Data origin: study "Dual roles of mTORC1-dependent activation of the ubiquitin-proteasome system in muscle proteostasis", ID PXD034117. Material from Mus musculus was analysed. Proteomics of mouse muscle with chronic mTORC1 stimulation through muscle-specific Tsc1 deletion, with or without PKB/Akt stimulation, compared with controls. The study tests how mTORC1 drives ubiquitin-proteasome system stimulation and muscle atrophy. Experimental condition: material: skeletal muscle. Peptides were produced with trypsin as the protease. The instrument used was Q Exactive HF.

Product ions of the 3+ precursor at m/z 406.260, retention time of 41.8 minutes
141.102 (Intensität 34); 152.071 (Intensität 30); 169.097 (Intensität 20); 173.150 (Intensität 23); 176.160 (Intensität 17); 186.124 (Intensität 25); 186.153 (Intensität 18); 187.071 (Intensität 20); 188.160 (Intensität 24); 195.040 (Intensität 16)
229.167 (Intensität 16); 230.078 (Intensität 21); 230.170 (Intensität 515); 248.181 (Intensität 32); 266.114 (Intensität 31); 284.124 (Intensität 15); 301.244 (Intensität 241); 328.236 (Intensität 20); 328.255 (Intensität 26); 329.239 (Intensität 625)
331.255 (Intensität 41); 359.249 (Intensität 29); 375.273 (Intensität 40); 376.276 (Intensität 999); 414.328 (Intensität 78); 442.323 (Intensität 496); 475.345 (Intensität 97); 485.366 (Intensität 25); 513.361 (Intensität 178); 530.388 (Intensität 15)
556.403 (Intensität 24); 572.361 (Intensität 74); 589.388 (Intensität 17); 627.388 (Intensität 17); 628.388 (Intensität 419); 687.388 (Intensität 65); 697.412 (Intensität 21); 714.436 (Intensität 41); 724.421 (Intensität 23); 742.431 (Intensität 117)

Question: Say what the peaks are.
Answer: 376.276 (y1 +K[TMT6plex]), 475.345 (y2 +V), 589.388 (y3 +N), 329.239 (b1 +[TMT6plex]-V), 442.323 (b2 +I), 513.361 (b3 +A), 628.388 (b4 +D), 742.431 (b5 +N), 359.249 (y1-NH3), 572.361 (y3-NH3), 687.388 (y4-NH3), 724.421 (b5-H2O), 301.244 (a1), 414.328 (a2), 485.366 (a3), 714.436 (a5), 187.071 (internal-AD), 230.078 (internal-DN), 230.170 (whole tag)

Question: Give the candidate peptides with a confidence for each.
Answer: [TMT6plex]-VIADNVK[TMT6plex] 99%

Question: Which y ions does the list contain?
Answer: y1, y2 and y3.

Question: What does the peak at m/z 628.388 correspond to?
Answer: Ion: b4. m/z: 628.388. Corresponds to the first 4 residues (VIAD), charge 1+.

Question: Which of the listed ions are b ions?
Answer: b1, b2, b3, b4 and b5.

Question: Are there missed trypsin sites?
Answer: Zero.